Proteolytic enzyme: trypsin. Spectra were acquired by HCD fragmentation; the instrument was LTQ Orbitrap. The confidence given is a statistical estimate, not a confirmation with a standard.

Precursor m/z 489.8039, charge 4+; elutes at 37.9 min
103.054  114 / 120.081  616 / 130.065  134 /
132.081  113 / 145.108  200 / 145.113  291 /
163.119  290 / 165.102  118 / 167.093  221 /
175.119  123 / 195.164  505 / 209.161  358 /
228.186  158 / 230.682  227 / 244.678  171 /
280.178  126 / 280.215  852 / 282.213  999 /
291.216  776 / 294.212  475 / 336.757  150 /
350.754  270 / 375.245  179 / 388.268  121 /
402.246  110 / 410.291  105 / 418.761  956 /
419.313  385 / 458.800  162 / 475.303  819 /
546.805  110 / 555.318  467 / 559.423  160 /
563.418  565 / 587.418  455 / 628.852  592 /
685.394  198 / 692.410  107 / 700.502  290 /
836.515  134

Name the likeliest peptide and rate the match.
[iTRAQ4plex]-K[iTRAQ4plex]AVIFC[Carbamidomethyl]LSADK[iTRAQ4plex]K[iTRAQ4plex]
How sure: 99%

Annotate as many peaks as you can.
* 120.081 = immonium F
* 209.161 = b1++
* 244.678 = b2++
* 282.213 = y2++
* 291.216 = y1
* 294.212 = b3++
* 350.754 = b4++
* 375.245 = y4++
* 418.761 = y5++
* 475.303 = y6++
* 546.805 = y7-NH3++
* 555.318 = y7++
* 559.423 = a3
* 563.418 = y2
* 587.418 = b3
* 628.852 = y8++
* 685.394 = y9++
* 700.502 = b4
* 836.515 = y5

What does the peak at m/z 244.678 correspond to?
The annotation at m/z 244.678 is b2++, which stands for the first 2 residues (KA), charge 2+.

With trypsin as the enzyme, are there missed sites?
Missed sites: 2, after K1 and K11.

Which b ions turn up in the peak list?
b1, b2, b3 and b4.